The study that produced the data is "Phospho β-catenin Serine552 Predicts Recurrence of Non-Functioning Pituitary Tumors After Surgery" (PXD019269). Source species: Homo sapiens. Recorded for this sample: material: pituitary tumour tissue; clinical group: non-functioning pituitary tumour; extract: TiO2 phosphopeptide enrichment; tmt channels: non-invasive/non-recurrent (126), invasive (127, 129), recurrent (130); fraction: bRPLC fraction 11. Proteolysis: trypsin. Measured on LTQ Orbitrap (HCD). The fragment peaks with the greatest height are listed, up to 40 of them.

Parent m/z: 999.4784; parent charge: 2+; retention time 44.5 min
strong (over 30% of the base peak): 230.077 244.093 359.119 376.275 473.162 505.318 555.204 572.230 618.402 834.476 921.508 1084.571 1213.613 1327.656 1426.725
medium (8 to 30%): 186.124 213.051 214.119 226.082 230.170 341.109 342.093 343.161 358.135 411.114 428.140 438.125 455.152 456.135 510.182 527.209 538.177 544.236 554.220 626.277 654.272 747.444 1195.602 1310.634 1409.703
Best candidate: DNENVVNEYSSELEK[TMT6plex]
Reliability: 99%
Molecular formula: C81[13C]4H133N20[15N]O34
Calculated monoisotopic mass: 1996.9428 Da
Intensity explained: 93%
Bonds covered: 13 of 14
Protein's organism: Homo sapiens
Order not fixed by the main ion series: D1-N2
Identified fragments:
y1: 376.28
y2: 505.32
y3: 618.40
y4: 747.44
y5: 834.48
y6: 921.51
y7: 1084.57
y8: 1213.61
y9: 1327.66
y10: 1426.73
b2: 230.08
b3: 359.12
b4: 473.16
b5: 572.23
y8-18: 1195.60
y9-17: 1310.63
y10-17: 1409.70
b2-17: 213.05
b3-18: 341.11
b3-17: 342.09
b4-18: 455.15
b4-17: 456.14
b5-18: 554.22
b5-17: 555.20
b6-17: 654.27
a5: 544.24
int(NV-28): 186.12
int(NV): 214.12
int(NE-18): 226.08
int(NE): 244.09
int(ENV): 343.16
int(NEN): 358.14
intact tag: 230.17